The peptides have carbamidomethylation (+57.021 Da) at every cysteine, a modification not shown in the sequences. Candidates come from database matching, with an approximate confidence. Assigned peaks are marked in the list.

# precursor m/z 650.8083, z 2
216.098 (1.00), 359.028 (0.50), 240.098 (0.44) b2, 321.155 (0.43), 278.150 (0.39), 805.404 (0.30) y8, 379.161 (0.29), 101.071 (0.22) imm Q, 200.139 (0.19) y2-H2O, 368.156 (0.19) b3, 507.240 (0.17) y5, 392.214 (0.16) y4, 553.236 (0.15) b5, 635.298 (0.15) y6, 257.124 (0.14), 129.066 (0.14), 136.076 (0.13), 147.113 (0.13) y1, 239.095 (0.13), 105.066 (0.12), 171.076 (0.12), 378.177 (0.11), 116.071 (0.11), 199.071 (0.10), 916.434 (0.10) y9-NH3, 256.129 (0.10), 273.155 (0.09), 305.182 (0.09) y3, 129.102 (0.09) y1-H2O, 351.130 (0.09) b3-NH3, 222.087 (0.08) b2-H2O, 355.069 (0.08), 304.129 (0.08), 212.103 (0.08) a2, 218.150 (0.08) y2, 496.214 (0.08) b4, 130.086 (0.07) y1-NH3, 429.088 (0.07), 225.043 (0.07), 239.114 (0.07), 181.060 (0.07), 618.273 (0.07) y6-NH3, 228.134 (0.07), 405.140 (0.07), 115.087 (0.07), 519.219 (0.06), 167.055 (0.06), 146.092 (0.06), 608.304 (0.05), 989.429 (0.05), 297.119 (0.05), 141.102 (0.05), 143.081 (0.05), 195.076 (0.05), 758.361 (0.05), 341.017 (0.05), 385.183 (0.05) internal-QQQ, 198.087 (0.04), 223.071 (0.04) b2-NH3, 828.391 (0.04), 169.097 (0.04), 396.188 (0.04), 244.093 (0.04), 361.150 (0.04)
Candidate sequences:
  [Gln->pyro-Glu]-QQQQGLQDSSAK (0.99)
Calculated monoisotopic mass: 1299.6055 Da; Precursor error: -2.7 ppm; Backbone bonds with an ion: 10 of 11; Source protein: Protein POF1B (Pof1b, Q8K4L4); Taxon: Mus musculus; Precursor neutral mass: 1299.602 Da; Stretches of unproven order: Q1-Q2

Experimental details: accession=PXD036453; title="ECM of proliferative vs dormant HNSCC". The study covers Homo sapiens and Mus musculus. The study characterizes the extracellular matrix composition of proliferative versus dormant head and neck squamous cell carcinoma (HEp3) xenografts to identify ECM niche components that instruct tumor cell dormancy. Tumors were decellularized to enrich insoluble ECM proteins, which were analysed by label-free proteomics. Digestion enzyme: trypsin. MS instrument: LTQ Orbitrap Velos.